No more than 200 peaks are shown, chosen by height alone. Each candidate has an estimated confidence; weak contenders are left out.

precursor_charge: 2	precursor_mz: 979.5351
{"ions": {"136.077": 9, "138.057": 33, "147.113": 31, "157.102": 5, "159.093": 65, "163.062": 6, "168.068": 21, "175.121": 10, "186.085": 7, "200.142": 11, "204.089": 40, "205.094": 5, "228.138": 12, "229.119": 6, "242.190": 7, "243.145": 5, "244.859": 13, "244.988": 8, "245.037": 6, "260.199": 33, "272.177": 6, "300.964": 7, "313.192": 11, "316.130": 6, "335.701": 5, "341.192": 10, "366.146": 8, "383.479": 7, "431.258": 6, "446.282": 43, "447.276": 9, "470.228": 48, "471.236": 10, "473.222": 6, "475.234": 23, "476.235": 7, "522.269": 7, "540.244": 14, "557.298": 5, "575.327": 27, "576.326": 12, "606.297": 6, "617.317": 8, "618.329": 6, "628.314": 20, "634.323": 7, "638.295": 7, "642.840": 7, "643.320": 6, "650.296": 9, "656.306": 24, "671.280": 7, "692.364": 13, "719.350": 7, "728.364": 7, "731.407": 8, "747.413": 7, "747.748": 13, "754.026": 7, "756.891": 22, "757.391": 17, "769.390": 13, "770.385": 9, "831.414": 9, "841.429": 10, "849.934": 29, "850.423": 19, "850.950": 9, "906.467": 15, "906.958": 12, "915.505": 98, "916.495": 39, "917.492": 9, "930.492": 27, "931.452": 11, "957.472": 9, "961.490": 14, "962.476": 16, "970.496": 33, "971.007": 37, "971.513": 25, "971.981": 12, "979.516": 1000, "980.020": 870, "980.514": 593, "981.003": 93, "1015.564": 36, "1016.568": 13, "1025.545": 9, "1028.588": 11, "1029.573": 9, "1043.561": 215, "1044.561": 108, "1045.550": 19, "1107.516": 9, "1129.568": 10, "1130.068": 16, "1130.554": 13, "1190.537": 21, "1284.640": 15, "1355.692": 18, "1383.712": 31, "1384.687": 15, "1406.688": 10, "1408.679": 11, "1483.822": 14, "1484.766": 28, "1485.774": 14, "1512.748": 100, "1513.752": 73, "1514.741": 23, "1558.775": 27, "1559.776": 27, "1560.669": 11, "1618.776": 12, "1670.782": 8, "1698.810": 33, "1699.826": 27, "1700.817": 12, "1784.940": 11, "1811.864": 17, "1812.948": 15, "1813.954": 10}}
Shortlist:
  SSSGRPTASVIPSGVEWIK (confidence 99%)
Modifications: none | Elemental formula: C86H140N24O28 | Monoisotopic mass: 1957.0269 Da | Precursor error: +14.7 ppm | Intensity explained: 27% | Backbone bonds with an ion: 10 of 18 | Protein's organism: Homo sapiens | Measured neutral mass: 1957.056 Da | Order taken from the database: S1-R5, P6-S9, P12-S13
Annotated peaks:
mz,ion
1043.561,b11
1044.561,b11 iso1
1512.748,b16
915.505,y8
1513.752,b16 iso1
159.093,immonium W
470.228,internal PSGVE
446.282,y3
971.007,prec-H2O 2+ iso1
1015.564,a11
260.199,y2
970.496,prec-H2O 2+
147.113,y1
1383.712,b15
849.934,b17 2+
575.327,y4
971.513,prec-H2O 2+ iso2
656.306,b7-NH3
475.234,b5
756.891,b16 2+
757.391,b16 2+ iso1
906.467,b18 2+
1284.640,b14
1483.822,y14
692.364,b15 2+
1016.568,a11 iso1
576.326,y4 iso1
1028.588,y9
471.236,internal PSGVE iso1
841.429,b17-NH3 2+
831.414,b9
1025.545,b11-H2O
731.407,y6
242.190,y2-H2O
642.840,b14 2+
634.323,b14-NH3 2+
522.269,b11 2+
476.235,b5 iso1
229.119,internal VE
316.130,internal EW
557.298,y4-H2O

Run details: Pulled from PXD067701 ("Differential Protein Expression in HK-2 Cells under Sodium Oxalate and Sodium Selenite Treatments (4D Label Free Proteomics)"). The specimen is from Homo sapiens. Experimental condition: strain: HK-2; material: cells. Cleaved with trypsin. Peptides were fragmented with HCD and the spectra were recorded on Q Exactive.